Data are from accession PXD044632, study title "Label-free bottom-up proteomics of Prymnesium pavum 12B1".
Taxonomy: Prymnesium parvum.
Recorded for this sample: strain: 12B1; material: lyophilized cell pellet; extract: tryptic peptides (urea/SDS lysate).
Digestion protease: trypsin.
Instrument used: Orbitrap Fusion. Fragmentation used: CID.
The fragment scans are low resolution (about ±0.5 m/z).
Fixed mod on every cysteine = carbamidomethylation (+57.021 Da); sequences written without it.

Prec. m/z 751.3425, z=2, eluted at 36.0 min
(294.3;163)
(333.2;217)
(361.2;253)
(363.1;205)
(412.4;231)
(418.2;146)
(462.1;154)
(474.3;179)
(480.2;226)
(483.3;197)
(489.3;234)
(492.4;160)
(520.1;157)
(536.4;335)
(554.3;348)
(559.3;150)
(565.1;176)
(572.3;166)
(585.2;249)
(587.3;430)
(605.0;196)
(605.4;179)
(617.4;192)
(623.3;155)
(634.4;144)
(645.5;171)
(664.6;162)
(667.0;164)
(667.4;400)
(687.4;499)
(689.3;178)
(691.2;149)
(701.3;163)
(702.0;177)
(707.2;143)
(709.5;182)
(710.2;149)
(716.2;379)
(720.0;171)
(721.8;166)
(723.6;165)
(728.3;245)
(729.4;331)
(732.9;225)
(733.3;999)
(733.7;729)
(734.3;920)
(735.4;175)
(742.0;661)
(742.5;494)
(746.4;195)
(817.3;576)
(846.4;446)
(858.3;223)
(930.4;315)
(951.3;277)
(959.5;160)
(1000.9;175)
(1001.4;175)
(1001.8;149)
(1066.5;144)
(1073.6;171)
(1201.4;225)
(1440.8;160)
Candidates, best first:
1) EGGEGAALAEQQGER (secure, 99%)
Mass error: -6.7 ppm
Explained intensity: 23%
Cleavages seen: 7 of 14
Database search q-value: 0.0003
From protein: PSI domain-containing protein (AB1Y20_010616, A0AB34IPS6)
Position in protein: 145-159
Protein's organism: Prymnesium parvum
Order taken from the database: E1-A6, G13-R15
Assigned peaks: y3 = 361.2, b6-H2O = 483.3, y4 = 489.3, b7 = 572.3, y5 = 617.4, b8-H2O = 667.4, y6-H2O or a9 = 728.3, y6-NH3 = 729.4, prec-H2O(2+) = 742.0, y6 = 746.4, y7 = 817.3, y8 = 930.4, y9 = 1001.4